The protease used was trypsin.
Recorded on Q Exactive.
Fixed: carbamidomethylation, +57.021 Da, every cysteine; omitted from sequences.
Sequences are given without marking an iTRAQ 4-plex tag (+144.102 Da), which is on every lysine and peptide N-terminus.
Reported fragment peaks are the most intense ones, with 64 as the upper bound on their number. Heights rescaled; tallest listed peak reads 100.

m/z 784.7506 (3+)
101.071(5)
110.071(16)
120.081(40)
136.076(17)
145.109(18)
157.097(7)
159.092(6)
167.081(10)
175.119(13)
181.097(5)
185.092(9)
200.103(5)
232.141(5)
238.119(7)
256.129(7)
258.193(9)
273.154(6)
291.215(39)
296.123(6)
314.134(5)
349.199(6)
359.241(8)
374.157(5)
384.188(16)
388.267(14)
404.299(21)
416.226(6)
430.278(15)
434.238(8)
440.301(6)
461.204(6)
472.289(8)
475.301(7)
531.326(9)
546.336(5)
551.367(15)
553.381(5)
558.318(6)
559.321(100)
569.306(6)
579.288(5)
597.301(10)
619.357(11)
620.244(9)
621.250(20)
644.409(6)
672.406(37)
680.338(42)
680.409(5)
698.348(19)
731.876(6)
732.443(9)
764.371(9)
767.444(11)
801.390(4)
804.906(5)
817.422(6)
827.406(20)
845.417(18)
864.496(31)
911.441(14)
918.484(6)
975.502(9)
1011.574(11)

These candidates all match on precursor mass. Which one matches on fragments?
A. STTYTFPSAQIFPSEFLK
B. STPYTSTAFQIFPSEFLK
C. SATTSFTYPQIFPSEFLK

The answer is A. b and y ion matches: 11 for A, 8 for B and 8 for C.

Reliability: 99%
Ion assignments:
- imm(Q), 101.071
- imm(F), 120.081
- imm(Y), 136.076
- whole tag, 145.109
- b1, 232.141
- int(PSA-H2O), 238.119
- int(PSA), 256.129
- y1, 291.215
- int(PSE-H2O), 296.123
- int(PSE), 314.134
- int(PSAQ), 384.188
- y2, 404.299
- b3-H2O, 416.226
- b3, 434.238
- int(FPSE), 461.204
- y3, 551.367
- a4, 569.306
- b4-H2O, 579.288
- b4, 597.301
- b5-H2O, 680.338
- y4, 680.409
- b5, 698.348
- y5, 767.444
- a6, 817.422
- b6-H2O, 827.406
- b6, 845.417
- y6, 864.496